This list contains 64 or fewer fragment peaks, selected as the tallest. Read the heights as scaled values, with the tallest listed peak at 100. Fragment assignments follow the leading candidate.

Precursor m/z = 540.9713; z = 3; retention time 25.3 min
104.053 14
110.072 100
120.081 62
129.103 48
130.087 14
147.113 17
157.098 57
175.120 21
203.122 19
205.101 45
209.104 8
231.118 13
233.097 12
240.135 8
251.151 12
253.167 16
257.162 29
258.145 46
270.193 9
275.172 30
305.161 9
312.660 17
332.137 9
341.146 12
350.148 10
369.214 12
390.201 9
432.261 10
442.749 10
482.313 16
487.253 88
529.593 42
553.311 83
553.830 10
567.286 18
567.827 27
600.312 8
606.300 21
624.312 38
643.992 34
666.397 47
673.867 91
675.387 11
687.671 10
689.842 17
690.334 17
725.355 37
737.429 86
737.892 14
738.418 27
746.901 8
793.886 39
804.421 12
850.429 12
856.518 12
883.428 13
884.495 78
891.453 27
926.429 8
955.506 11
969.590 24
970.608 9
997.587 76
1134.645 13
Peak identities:
  110.072 H immonium
  120.081 F immonium
  129.103 y1-H2O
  130.087 y1-NH3
  147.113 y1
  175.120 b3-H2O++
  251.151 internal-LH
  253.167 b2-NH3
  257.162 y2-H2O
  258.145 y2-NH3
  270.193 b2
  275.172 y2
  312.660 y5++
  341.146 internal-PDQ
  350.148 internal-HPD
  390.201 y3
  442.749 b8++
  487.253 y4
  553.311 b5
  567.827 b10++
  606.300 y5-H2O
  624.312 y5
  666.397 b6
  673.867 b12++
  737.429 b7
  737.892 b13++
  884.495 b8
  955.506 y8
  969.590 a9
  997.587 b9
  1134.645 b10
Putative IDs: {"IRPADIAFLHPDQK": 0.99}
Monoisotopic mass: 1619.8784 Da
Mass error: +8.4 ppm
Share of listed intensity explained: 66%
Bonds covered: 10 of 13
From protein: Type I secretion membrane fusion protein, HlyD family (DVU_1018, Q72DB1)
Species: Nitratidesulfovibrio vulgaris
Neutral mass: 1619.892 Da

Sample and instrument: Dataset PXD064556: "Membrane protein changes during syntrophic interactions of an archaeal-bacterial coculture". The study's record names Nitratidesulfovibrio vulgaris str. Hildenborough and Methanococcus maripaludis S2. Experimental condition: material: whole cells; medium: CCMA medium, anaerobic, 37 °C; time: stationary phase. Digestion of the proteins employed trypsin. Fragment spectra were generated by HCD and measured on Orbitrap Exploris 480.